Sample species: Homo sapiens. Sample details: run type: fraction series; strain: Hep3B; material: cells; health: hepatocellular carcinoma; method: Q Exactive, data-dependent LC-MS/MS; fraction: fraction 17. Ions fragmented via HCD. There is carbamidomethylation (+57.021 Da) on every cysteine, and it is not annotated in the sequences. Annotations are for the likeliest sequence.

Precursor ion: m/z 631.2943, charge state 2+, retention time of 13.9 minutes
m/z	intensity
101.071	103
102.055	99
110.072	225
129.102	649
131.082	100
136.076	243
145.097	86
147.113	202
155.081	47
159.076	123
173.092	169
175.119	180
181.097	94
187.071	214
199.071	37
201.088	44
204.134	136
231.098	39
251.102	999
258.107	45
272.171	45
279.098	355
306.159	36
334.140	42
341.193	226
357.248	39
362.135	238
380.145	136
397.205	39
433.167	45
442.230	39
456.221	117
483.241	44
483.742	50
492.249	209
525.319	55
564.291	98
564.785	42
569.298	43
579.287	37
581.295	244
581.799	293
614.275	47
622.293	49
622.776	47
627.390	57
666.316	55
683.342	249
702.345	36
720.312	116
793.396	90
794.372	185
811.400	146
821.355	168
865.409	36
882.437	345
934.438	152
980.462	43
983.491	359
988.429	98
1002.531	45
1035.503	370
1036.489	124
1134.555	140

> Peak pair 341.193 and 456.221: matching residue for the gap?
Spacing 115.028 -> aspartate (D), residue mass 115.027.

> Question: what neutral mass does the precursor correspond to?
1260.574 Da, obtained as 2 × (m/z − 1.00728).

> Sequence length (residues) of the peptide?
Residues: 11.

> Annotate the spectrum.
101.071 → immonium Q
110.072 → immonium H
129.102 → y1-H2O
136.076 → immonium Y
145.097 → int. TA-CO
147.113 → y1
155.081 → int. TA-H2O
173.092 → int. TA
204.134 → y2
251.102 → a2
279.098 → b2
341.193 → y3
362.135 → b3-H2O
380.145 → b3
397.205 → y7-H2O 2+
433.167 → b4-H2O
456.221 → y4
483.241 → y9-H2O 2+
483.742 → y9-H2O 2+ M+1
492.249 → y9 2+
569.298 → y5
622.293 → prec-H2O 2+
622.776 → prec-NH3 2+
666.316 → y6-NH3
683.342 → y6
793.396 → y7-H2O
794.372 → y7-NH3
811.400 → y7
865.409 → y8-NH3
882.437 → y8
983.491 → y9

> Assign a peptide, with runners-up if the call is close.
DYTAQNLDHGK [confident, 99%]

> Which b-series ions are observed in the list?
b2 and b3.

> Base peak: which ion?
mz=251.102; ion=a2; description=the first 2 residues (DY), charge 1+, minus CO

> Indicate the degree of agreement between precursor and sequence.
Compared with the calculated m/z (631.2940), the error amounts to +0.4 ppm.